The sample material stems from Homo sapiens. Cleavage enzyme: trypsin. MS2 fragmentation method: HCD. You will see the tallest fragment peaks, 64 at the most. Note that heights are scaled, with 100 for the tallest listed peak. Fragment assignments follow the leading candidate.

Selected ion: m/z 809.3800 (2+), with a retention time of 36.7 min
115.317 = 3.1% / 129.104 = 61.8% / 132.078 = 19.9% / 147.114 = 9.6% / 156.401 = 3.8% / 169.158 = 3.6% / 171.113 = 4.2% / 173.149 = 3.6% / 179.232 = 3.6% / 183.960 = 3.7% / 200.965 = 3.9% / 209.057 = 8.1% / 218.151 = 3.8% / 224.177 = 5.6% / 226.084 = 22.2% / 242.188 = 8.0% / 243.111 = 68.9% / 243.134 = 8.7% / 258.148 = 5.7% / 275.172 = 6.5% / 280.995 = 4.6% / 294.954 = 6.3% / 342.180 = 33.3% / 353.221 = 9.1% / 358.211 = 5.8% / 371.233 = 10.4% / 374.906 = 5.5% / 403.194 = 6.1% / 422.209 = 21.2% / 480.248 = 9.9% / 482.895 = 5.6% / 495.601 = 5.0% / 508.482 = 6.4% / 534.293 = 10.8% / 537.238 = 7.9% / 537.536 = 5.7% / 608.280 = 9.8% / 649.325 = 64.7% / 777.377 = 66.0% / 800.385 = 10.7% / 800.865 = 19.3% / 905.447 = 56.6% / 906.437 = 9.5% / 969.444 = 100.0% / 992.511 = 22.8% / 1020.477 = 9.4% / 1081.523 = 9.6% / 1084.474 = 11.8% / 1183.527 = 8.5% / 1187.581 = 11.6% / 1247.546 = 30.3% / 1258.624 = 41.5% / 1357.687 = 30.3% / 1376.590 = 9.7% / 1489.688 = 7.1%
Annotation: y1-H2O at 129.104; y1 at 147.114; b2-H2O at 224.177; b2 at 242.188; y2-NH3 at 258.148; y2 at 275.172; b3-H2O at 353.221; y3-CH4SO at 358.211; b3 at 371.233; y3 at 422.209; b4 at 534.293; y4 at 537.238; y5 at 608.280; b5 at 649.325; precursor-H2O++ at 800.385; precursor-NH3++ at 800.865; y8-CH4SO at 905.447; y8 at 969.444; y9-CH4SO at 1020.477; b9 at 1081.523; y9 at 1084.474; y10 at 1247.546; y11 at 1376.590; y12 at 1489.688
Peptide call: KLEYDPYTADM[Oxidation]QK
Chance of being right: 99%
Chemical formula: C71H108N16O25S | Calculated mass: 1616.7392 Da | Matched intensity: 53% | Source protein: Sialate:O-sulfotransferase 2 (WSCD2, Q2TBF2) | Species: Homo sapiens | Order not fixed by the main ion series: P6-T8